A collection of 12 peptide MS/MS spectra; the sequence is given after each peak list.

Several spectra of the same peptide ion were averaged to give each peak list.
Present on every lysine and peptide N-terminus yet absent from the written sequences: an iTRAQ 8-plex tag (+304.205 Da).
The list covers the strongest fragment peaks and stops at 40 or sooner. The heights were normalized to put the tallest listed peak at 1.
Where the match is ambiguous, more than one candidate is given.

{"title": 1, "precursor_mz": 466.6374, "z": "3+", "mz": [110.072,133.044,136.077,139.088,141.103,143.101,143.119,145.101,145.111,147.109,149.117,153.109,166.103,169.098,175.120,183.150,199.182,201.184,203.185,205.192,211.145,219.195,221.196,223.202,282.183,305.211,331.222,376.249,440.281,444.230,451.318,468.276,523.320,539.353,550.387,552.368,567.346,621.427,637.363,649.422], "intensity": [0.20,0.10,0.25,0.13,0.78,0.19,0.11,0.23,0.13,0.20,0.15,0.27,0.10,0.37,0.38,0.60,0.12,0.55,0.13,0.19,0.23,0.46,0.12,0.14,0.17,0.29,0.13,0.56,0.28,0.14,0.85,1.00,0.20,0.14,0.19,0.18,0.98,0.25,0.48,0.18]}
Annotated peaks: 136.077 (immonium Y), 282.183 (PIA internal), 305.211 (tag ion), 440.281 (a1), 451.318 (y1), 468.276 (b1), 539.353 (a2), 550.387 (y2), 567.346 (b2), 621.427 (y3)
Rank 1: YVPIAVK
Assignment confidence: almost certain, 99%
Other possibilities: none
Modified residues: only the fixed ones
From protein: Dihydroorotate dehydrogenase (quinone) (pyrD, P0A7E1)
Species: Escherichia coli
Residues whose order the peaks leave open: P3-I4

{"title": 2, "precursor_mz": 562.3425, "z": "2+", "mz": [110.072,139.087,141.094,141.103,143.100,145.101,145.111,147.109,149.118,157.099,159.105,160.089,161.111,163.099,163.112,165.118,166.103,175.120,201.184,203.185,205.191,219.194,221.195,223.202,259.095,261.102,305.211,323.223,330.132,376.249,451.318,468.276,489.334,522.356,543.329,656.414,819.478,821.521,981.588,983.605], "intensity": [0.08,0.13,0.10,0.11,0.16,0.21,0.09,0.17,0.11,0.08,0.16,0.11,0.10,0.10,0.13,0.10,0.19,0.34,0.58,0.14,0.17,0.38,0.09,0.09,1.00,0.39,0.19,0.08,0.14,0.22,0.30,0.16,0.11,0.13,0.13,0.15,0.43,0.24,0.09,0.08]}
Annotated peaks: 175.120 (y1), 305.211 (tag ion), 468.276 (b1), 543.329 (y5), 656.414 (y6)
Rank 1: YLGPTIR
Assignment confidence: highly likely, 90%
Other possibilities: none
Modified residues: only the fixed ones
From protein: Cell division protein FtsP (ftsP, P26648)
Species: Escherichia coli
Residues whose order the peaks leave open: G3-I6

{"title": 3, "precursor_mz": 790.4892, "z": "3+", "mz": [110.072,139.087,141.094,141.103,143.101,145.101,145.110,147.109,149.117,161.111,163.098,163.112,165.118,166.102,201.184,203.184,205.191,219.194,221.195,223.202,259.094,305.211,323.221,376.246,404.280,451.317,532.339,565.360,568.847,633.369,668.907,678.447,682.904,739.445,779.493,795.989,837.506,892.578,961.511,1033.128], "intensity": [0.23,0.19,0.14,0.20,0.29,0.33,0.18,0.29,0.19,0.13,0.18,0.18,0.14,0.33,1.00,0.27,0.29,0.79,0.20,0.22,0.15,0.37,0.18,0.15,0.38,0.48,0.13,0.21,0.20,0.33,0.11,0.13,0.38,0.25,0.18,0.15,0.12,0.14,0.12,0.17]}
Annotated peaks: 305.211 (tag ion), 404.280 (b1), 451.317 (y1), 532.339 (b2), 565.360 (y2), 568.847 (b5 2+), 633.369 (b6 2+), 678.447 (y3), 682.904 (b7 2+), 739.445 (b8 2+), 779.493 (y4), 795.989 (b9 2+), 837.506 (b10-H2O 2+), 892.578 (y5)
Rank 1: VQGKDEVILTLNK
Assignment confidence: almost certain, 99%
Other possibilities: none
Modified residues: only the fixed ones
From protein: DNA-directed RNA polymerase subunit alpha (rpoA, P0A7Z4)
Species: Escherichia coli
Residues whose order the peaks leave open: G3-D5

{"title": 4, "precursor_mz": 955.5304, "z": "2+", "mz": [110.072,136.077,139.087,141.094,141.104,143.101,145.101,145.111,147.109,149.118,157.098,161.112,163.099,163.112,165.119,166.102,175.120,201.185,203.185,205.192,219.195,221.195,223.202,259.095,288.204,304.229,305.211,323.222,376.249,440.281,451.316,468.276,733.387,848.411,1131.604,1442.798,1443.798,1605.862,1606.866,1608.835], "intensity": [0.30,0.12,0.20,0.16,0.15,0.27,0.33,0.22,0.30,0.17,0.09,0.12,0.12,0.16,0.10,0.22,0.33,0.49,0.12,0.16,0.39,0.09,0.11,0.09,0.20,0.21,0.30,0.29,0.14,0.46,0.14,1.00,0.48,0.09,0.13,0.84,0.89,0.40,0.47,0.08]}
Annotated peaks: 136.077 (immonium Y), 175.120 (y1), 288.204 (y2), 305.211 (tag ion), 440.281 (a1), 468.276 (b1), 733.387 (y6), 848.411 (y7), 1131.604 (y10), 1442.798 (y13), 1443.798 (y13 isotope), 1605.862 (b12-NH3), 1606.866 (b12-NH3 isotope)
Rank 1: YPTLALVDSTQELR
Assignment confidence: highly likely, 90%
Other possibilities: none
Modified residues: only the fixed ones
From protein: 1-deoxy-D-xylulose-5-phosphate synthase (dxs, P77488)
Species: Escherichia coli
Residues whose order the peaks leave open: P2-L4, A5-V7, S9-E12

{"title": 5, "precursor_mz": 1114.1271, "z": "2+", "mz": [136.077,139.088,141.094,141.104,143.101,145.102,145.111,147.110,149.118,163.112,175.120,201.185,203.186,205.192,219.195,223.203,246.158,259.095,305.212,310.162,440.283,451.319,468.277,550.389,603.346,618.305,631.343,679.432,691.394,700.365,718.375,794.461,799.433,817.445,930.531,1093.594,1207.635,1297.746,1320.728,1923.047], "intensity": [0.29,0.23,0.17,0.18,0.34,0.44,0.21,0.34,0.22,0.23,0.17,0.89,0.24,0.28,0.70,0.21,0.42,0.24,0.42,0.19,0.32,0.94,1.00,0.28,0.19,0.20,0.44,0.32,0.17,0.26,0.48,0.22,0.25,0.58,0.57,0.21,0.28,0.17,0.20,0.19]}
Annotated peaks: 136.077 (immonium Y), 305.212 (tag ion), 440.283 (a1), 451.319 (y1), 468.277 (b1), 550.389 (y2), 603.346 (a2), 631.343 (b2), 679.432 (y3), 700.365 (b3-H2O), 718.375 (b3), 794.461 (y4), 799.433 (b4-H2O), 817.445 (b4), 930.531 (b5), 1093.594 (b6), 1207.635 (b7), 1297.746 (y8), 1320.728 (b8)
Rank 1: YYSVIYNLIDEVK
Assignment confidence: almost certain, 99%
Other possibilities: none
Modified residues: only the fixed ones
From protein: Translation initiation factor IF-2 (infB, P0A705)
Species: Escherichia coli
Residues whose order the peaks leave open: none

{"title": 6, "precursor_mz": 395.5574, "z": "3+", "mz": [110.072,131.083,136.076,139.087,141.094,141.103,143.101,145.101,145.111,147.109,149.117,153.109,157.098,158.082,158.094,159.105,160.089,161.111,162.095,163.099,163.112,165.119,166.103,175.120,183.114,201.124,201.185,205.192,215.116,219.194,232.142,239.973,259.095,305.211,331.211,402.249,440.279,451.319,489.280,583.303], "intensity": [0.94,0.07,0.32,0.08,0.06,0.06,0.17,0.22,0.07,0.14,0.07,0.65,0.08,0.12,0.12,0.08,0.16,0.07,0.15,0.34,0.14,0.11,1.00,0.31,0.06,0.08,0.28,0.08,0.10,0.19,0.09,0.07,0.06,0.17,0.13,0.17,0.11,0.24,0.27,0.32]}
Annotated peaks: 136.076 (immonium Y), 158.094 (y1-NH3), 175.120 (y1), 215.116 (y2-NH3), 232.142 (y2), 305.211 (tag ion), 331.211 (y3), 402.249 (y4), 440.279 (a1), 489.280 (y5), 583.303 (b2)
Rank 1: YDLSAVGR
Assignment confidence: almost certain, 99%
Other possibilities: none
Modified residues: only the fixed ones
From protein: DNA-directed RNA polymerase subunit beta (rpoB, P0A8V2)
Species: Escherichia coli
Residues whose order the peaks leave open: Y1-D2

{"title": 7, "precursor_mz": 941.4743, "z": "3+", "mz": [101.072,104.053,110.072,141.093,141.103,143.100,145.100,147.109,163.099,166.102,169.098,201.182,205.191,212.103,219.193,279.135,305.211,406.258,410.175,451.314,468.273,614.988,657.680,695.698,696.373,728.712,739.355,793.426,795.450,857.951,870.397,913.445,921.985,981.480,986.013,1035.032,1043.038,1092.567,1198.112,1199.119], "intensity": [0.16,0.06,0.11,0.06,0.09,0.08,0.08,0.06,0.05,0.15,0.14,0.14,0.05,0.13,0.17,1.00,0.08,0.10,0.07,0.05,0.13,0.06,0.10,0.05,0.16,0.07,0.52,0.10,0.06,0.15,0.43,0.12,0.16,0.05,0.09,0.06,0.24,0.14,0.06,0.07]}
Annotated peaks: 101.072 (immonium Q), 104.053 (immonium M), 110.072 (immonium H), 279.135 (y2), 305.211 (tag ion), 410.175 (y3), 468.273 (b1), 696.373 (b3), 793.426 (b11 2+), 795.450 (b4), 857.951 (b12 2+), 921.985 (b13 2+), 986.013 (b14 2+), 1043.038 (b15 2+), 1092.567 (b16 2+), 1198.112 (b18-H2O 2+)
Rank 1: YVEVHRPLSAEEQQNVQTMPY
Assignment confidence: almost certain, 99%
Other possibilities: none
Modified residues: only the fixed ones
From protein: Probable L,D-transpeptidase YnhG (ynhG, P76193)
Species: Escherichia coli
Residues whose order the peaks leave open: V2-E3, H5-E11, Q17-T18, P20-Y21

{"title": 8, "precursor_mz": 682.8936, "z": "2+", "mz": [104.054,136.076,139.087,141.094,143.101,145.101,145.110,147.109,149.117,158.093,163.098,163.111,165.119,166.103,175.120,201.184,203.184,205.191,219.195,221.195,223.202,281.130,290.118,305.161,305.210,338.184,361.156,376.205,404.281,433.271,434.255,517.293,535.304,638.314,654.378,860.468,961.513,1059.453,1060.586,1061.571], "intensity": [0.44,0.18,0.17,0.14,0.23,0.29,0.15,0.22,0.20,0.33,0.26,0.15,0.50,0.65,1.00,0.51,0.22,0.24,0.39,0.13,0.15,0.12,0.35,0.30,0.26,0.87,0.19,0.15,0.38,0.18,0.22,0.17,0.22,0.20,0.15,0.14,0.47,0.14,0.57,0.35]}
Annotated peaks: 158.093 (y1-NH3), 175.120 (y1), 305.210 (tag ion), 404.281 (b1), 860.468 (y7), 961.513 (y8)
Rank 1: VTSLTQQQR
Assignment confidence: highly likely, 90%
Other possibilities: none
Modified residues: only the fixed ones
From protein: Flagellar regulator flk (flk, P15286)
Species: Escherichia coli
Residues whose order the peaks leave open: S3-Q8

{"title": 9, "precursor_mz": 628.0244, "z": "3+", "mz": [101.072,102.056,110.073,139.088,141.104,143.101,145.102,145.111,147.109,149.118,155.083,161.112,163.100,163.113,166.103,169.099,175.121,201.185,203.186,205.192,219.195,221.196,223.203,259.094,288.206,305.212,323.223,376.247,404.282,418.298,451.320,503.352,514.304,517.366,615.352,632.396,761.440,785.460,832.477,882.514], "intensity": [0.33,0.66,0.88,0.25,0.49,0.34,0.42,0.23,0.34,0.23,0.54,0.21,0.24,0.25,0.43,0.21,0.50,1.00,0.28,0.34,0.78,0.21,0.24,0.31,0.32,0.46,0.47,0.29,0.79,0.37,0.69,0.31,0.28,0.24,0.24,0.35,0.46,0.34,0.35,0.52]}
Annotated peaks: 102.056 (immonium E), 175.121 (y1), 288.206 (y2), 305.212 (tag ion), 404.282 (b1), 503.352 (b2), 514.304 (y4), 615.352 (y5), 632.396 (b3), 761.440 (b4), 785.460 (y7), 832.477 (b5), 882.514 (y8)
Rank 1: VVEEAPAPGITPELR
Assignment confidence: almost certain, 99%
Other possibilities: none
Modified residues: only the fixed ones
From protein: Biotin carboxylase (accC, P24182)
Species: Escherichia coli
Residues whose order the peaks leave open: P6-A7, G9-I10, P12-E13

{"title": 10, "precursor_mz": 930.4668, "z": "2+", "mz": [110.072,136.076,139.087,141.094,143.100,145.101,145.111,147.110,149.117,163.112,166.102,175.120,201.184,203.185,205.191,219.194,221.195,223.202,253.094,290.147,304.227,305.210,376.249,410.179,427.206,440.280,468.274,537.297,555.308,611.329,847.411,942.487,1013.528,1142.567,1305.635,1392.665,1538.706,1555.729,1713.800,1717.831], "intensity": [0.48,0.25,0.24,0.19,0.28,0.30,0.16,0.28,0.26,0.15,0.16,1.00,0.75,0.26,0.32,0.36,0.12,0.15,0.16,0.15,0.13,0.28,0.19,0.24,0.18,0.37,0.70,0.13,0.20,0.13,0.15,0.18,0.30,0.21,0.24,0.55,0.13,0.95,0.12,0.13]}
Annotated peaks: 110.072 (immonium H), 136.076 (immonium Y), 175.120 (y1), 253.094 (HD internal), 290.147 (y2), 305.210 (tag ion), 410.179 (y3-NH3), 427.206 (y3), 440.280 (a1), 468.274 (b1), 537.297 (b2-H2O), 555.308 (b2), 611.329 (y5), 847.411 (b4), 942.487 (y8), 1013.528 (y9), 1142.567 (y10), 1305.635 (y11), 1392.665 (y12)
Rank 1: YSYEASLMALHDR
Assignment confidence: almost certain, 99%
Other possibilities: none
Modified residues: only the fixed ones
Residues whose order the peaks leave open: S6-M8, A9-L10

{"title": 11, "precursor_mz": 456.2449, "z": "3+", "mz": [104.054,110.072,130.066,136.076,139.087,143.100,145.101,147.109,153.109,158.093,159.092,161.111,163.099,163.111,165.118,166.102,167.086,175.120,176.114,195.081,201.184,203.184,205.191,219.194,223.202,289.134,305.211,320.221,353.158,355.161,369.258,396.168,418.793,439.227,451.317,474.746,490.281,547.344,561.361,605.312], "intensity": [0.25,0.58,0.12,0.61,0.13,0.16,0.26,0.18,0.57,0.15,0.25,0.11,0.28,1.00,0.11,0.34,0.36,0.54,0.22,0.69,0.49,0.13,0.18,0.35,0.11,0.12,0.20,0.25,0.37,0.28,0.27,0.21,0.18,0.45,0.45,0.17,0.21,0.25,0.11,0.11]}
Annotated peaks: 104.054 (immonium M), 158.093 (y1-NH3), 159.092 (immonium W), 175.120 (y1), 289.134 (y2-NH3), 305.211 (tag ion), 439.227 (b4 2+), 474.746 (b5 2+), 490.281 (y4), 605.312 (y5)
Rank 1: WRDDAIMR
Assignment confidence: almost certain, 99%
Other possibilities: none
Modified residues: only the fixed ones
From protein: Soluble lytic murein transglycosylase (slt, P0AGC3)
Species: Escherichia coli
Residues whose order the peaks leave open: W1-D3, I6-M7

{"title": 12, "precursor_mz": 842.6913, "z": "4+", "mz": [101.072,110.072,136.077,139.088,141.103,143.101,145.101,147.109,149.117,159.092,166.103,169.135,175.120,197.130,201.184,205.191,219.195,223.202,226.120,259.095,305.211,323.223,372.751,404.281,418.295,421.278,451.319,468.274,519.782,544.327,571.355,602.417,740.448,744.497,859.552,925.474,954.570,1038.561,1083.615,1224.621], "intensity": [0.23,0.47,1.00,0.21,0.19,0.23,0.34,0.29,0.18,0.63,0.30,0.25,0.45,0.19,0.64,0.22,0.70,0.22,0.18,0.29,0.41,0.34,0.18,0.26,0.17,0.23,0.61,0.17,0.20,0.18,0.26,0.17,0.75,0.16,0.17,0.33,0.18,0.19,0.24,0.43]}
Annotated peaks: 101.072 (immonium Q), 136.077 (immonium Y), 175.120 (y1), 305.211 (tag ion), 468.274 (b1), 544.327 (y6), 740.448 (y8), 925.474 (b5), 954.570 (y10), 1038.561 (b6), 1083.615 (y11), 1224.621 (b8)
Rank 1: YQNTNIEGIYAVGDNTGAVELTPVAVAAGR
Assignment confidence: highly likely, 90%
Other possibilities: none
Modified residues: only the fixed ones
From protein: Glutathione reductase (gor, P06715)
Species: Escherichia coli
Residues whose order the peaks leave open: Q2-N5, E7-G8, I9-V19, L21-T22, P23-V24, A25-G29

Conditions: The sample was taken from Escherichia coli. MS/MS fragmentation: HCD.